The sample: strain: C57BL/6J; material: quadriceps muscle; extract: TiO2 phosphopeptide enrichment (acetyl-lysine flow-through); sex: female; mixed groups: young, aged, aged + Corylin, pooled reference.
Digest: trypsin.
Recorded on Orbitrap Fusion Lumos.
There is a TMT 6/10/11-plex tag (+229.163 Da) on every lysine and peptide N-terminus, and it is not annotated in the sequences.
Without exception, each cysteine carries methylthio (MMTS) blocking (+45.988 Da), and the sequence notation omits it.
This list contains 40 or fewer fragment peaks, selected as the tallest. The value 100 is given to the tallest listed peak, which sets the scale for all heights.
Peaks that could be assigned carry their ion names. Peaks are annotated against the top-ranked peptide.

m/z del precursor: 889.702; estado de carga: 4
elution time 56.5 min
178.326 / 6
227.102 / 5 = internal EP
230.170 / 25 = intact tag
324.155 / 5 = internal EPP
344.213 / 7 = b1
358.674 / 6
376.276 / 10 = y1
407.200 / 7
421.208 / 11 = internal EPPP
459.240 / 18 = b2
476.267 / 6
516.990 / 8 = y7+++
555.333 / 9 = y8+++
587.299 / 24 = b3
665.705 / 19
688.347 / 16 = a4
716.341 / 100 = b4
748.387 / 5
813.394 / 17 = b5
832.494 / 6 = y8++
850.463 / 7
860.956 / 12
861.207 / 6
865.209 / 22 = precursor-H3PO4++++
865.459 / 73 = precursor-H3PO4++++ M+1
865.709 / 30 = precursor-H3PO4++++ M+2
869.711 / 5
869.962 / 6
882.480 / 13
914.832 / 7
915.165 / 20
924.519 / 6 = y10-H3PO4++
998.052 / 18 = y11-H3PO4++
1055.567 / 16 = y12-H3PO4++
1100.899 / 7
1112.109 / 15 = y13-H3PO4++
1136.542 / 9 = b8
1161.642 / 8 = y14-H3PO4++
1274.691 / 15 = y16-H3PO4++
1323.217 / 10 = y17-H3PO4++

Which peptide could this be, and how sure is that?
1) NDQEPPPEVLDFS(ph)DDEKEKEAK [0.99]

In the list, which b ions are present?
b1, b2, b3, b4, b5 and b8.

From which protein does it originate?
H/ACA ribonucleoprotein complex non-core subunit NAF1 (Naf1, Q3UMQ8), residues 296 to 317.